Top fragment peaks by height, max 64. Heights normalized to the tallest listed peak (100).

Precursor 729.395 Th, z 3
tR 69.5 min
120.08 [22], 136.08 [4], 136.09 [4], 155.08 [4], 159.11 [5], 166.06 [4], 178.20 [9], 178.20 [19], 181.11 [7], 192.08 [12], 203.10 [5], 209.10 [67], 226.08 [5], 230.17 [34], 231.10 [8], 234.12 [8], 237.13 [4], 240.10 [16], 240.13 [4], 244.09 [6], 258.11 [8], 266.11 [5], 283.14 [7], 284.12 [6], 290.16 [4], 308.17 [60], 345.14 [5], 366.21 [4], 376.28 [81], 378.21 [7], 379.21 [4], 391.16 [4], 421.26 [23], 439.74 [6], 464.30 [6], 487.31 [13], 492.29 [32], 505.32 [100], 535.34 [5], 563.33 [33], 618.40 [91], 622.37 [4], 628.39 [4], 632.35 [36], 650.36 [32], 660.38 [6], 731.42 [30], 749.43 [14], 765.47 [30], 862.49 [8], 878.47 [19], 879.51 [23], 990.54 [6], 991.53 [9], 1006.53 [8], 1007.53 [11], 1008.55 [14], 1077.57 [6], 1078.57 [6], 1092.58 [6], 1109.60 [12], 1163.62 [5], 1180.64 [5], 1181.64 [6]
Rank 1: AHVLAASVEQATENFLEK[TMT6plex] (prob. 99%)
Modifications: a TMT 6/10/11-plex tag on K18
Elemental formula: C94[13C]4H157N24[15N]O31
Calculated monoisotopic mass: 2185.1582 Da
Share of listed intensity explained: 88%
Cleavages seen: 16 of 17
Protein: Catenin alpha-1 (Ctnna1, P26231)
Location: 58-75
Species: Mus musculus
Precursor neutral mass: 2185.163 Da
Order not fixed by the main ion series: A1-H2
Annotation:
120.08: F immonium
181.11: a2
203.10: int TE-CO
209.10: b2
226.08: int EN-H2O
230.17: tag ion
231.10: int TE
237.13: int HV
240.10: int EQ-H2O
244.09: int EN
258.11: int EQ
290.16: b3-H2O
308.17: b3
345.14: int TEN
366.21: b8-H2O++
376.28: y1
391.16: int ENF
421.26: b4
439.74: b9++
464.30: a5
487.31: y2-H2O
492.29: b5
505.32: y2
535.34: a6
563.33: b6
618.40: y3
622.37: a7
632.35: b7-H2O
650.36: b7
731.42: b8-H2O
749.43: b8
765.47: y4
862.49: y5-NH3
878.47: b9
879.51: y5
990.54: y6-H2O
991.53: y6-NH3
1006.53: b10
1008.55: y6
1077.57: b11
1078.57: b11 isotope
1092.58: y7-NH3
1109.60: y7
1163.62: y8-NH3
1180.64: y8
1181.64: y8 isotope

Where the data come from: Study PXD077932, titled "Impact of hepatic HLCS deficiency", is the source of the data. Sample source (organism): Mus musculus. Sample details: run type: fraction series; material: liver; genotype: Hlcs floxed; time: 24 h fasted; tmt mix: eGFP-injected control and iCre-injected Hlcs liver knockout; fraction: 14. Cleavage enzyme: trypsin. The measurements used Orbitrap Fusion Lumos as the mass spectrometer and HCD for fragmentation.